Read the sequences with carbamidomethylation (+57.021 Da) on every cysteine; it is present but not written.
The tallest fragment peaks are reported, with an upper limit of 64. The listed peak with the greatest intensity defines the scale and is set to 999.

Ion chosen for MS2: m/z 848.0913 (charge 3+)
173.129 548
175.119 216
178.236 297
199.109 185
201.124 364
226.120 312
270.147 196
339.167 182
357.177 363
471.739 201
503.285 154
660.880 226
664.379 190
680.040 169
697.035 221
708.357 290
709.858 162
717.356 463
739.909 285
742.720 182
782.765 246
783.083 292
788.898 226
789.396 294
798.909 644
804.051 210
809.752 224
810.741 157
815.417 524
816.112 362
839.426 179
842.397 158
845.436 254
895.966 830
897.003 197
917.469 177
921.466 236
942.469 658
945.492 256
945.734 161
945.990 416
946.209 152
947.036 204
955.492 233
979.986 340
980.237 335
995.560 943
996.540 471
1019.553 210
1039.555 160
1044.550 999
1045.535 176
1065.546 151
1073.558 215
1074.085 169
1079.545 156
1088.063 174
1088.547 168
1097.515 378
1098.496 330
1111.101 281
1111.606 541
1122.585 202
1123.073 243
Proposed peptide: SLS[+79.9663]SPTVTLSAPLEGAKDS[+79.9663]PIRR
Match confidence: toss-up
Runners-up: SLSS[+79.9663]PTVTLSAPLEGAKDS[+79.9663]PIRR (long shot)
Protein match: E3 ubiquitin-protein ligase NEDD4-like (Nedd4l, Q8CFI0)
Protein's organism: Mus musculus
Precursor neutral mass: 2541.252 Da
Peaks accounted for for the leading candidate: 173.13 (a2); 175.12 (y1); 199.11 (PT internal); 201.12 (b2); 270.15 (b3-H3PO4); 357.18 (b4-H3PO4); 660.88 (y12-H3PO4++); 708.36 (y5); 709.86 (y12++); 739.91 (y14-H3PO4++); 788.90 (y14++); 789.40 (y14++ 13C); 815.42 (precursor-H3PO4+++); 842.40 (precursor-NH3+++); 845.44 (y15++); 895.97 (y16++); 945.49 (y17++); 945.99 (y17++ 13C); 947.04 (y18-H3PO4++); 995.56 (y19-H3PO4++); 1044.55 (y19++); 1079.55 (y9); 1088.06 (y20++); 1097.52 (b21-H2O++); 1122.59 (y21-H3PO4++)

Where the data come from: The origin of the sample is Mus musculus. Sample details: strain: C57; material: sensorimotor cortex homogenate; treatment: alpha-synuclein preformed fibrils; time: 3 months post-injection; extract: phosphopeptide enrichment (PolyMAC). Proteins were cut into peptides with trypsin. Fragmentation was carried out by HCD, with Orbitrap Fusion Lumos as the instrument.